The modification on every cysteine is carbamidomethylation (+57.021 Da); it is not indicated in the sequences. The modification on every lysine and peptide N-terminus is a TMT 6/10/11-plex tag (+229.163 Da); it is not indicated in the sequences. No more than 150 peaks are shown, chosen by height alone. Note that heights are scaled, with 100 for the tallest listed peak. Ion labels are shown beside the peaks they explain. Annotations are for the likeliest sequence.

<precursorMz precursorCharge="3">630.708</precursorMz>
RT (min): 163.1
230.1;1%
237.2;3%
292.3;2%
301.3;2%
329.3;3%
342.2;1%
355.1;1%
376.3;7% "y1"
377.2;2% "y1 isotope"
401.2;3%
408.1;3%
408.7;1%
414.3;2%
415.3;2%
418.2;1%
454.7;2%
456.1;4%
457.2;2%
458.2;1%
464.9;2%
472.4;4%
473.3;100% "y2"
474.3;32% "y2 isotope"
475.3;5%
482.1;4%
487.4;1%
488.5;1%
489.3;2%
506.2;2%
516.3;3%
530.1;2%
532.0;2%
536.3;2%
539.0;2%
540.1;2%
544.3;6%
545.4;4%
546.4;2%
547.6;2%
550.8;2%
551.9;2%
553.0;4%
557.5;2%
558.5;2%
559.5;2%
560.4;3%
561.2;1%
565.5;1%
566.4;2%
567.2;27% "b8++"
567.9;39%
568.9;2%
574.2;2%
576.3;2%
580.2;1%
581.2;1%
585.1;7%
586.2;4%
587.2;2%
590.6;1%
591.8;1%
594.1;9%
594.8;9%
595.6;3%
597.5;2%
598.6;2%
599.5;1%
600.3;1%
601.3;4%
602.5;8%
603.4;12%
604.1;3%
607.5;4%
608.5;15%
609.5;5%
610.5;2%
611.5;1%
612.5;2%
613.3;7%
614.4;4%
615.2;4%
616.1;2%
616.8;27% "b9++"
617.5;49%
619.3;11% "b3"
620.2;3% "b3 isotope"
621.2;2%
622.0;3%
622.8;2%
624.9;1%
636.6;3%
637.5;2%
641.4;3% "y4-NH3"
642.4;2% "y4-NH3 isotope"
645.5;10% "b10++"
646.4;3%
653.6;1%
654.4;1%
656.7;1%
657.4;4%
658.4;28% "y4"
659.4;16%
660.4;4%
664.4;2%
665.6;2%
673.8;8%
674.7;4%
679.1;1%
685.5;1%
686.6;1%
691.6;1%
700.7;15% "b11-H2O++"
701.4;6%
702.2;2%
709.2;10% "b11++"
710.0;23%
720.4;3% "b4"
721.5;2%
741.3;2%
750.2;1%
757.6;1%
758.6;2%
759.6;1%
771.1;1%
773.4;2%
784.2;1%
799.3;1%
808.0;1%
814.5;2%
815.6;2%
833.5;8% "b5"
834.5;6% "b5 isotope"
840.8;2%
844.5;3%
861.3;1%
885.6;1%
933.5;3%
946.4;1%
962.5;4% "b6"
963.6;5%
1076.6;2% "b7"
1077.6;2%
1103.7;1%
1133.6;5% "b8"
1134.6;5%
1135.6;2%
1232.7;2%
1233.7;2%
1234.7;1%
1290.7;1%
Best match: YILTIENGVGQPK (prob. 99%)
Mods: only the fixed ones
Molecular formula: C81[13C]8H146N18[15N]2O24
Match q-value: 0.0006
Protein's organism: Mus musculus
Observed mass: 1889.102 Da

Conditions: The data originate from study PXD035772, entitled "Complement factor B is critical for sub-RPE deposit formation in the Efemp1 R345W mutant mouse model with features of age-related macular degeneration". The sample was sourced from Mus musculus. Proteolysis: trypsin. Fragment spectra were generated by CID and measured on Orbitrap Fusion Lumos. Fragment masses are of low resolution, good to about 0.5 m/z.